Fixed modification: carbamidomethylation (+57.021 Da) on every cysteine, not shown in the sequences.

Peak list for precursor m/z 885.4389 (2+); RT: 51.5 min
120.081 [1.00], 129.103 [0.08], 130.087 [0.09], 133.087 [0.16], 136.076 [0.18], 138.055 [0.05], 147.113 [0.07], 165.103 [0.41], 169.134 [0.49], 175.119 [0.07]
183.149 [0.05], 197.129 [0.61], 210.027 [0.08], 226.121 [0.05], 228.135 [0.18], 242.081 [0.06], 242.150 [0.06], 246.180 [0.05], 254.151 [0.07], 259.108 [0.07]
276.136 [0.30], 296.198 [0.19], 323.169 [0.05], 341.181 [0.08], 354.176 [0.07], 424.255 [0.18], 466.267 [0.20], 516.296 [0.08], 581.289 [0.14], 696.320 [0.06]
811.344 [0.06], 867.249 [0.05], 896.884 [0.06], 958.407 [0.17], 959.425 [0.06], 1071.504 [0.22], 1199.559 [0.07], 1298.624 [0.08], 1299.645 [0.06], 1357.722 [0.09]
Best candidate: FQPVVQLFDDN(+0.98)GYVK (confident, 99%)
Mods: deamidation on N11; Calculated monoisotopic mass: 1768.8672 Da; Precursor error: -2.2 ppm; Intensity explained: 75%; Backbone bonds with an ion: 11 of 14; Taxon: Homo sapiens; Order not shown by the fragments: F1-Q2, P3-V4, G12-Y13
Fragment annotation: 147.113 is y(1), 246.180 is y(2), 466.267 is y(4), 581.289 is y(5), 696.320 is y(6), 811.344 is y(7), 958.407 is y(8), 1071.504 is y(9), 1199.559 is y(10), 1298.624 is y(11), 276.136 is b(2), 129.103 is y(1)-H2O, 130.087 is y(1)-NH3, 259.108 is b(2)-NH3, 169.134 is internal PV-CO, 197.129 is internal PV, 226.121 is internal QP, 228.135 is internal VQ, 242.150 is internal QL, 296.198 is internal PVV, 424.255 is internal QPVV, 120.081 is Imm-F, 136.076 is Imm-Y

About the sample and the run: The material is from Homo sapiens. Sample conditions: material: ejaculated spermatozoa. The protease here was trypsin. Ion dissociation was performed by HCD.